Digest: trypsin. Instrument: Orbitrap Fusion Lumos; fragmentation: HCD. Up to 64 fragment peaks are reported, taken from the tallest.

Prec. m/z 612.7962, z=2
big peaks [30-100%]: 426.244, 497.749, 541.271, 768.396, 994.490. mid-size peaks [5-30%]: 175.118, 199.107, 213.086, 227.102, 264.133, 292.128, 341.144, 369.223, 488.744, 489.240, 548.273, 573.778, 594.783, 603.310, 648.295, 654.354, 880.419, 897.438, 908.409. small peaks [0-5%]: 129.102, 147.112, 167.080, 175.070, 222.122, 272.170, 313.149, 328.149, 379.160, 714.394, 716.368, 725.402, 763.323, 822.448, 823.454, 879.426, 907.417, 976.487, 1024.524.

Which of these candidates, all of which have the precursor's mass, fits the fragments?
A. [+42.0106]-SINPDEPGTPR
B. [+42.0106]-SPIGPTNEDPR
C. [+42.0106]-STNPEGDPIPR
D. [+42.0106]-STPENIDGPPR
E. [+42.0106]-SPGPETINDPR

Option D: [+42.0106]-STPENIDGPPR.

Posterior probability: 99%
Marked peaks:
175.118,y1
199.107,TP internal
213.086,b2-H2O
227.102,PE internal
272.170,y2
328.149,b3
341.144,PEN internal
369.223,y3
426.244,y4
488.744,y9-H2O++
489.240,y9-NH3++
497.749,y9++
541.271,y5
548.273,y10++
654.354,y6
768.396,y7
879.426,y8-H2O
880.419,y8-NH3
897.438,y8
976.487,y9-H2O
994.490,y9